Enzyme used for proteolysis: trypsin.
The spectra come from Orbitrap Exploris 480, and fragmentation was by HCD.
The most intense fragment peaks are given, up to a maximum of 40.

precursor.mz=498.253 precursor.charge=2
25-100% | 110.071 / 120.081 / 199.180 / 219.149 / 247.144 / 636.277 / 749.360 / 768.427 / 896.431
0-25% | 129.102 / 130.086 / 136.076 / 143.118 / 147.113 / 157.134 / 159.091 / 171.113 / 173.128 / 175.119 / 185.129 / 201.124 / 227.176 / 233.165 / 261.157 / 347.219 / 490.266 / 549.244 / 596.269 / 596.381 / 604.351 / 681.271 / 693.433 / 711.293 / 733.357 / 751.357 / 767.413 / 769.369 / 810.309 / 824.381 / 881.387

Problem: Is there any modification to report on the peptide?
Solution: None.

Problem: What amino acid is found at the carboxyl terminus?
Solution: The residue is arginine (R).

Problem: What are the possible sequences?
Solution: VFLSNMER
Estimated probability: 99%

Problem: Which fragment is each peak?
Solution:
175.119: y1 +R
549.244: y4 +NME
636.277: y5 +S
749.360: y6 +L
896.431: y7 +F
247.144: b2 +VF
219.149: a2
173.128: internal LS-CO
201.124: internal LS
120.081: imm F

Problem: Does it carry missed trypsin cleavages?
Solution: Missed cleavages: none.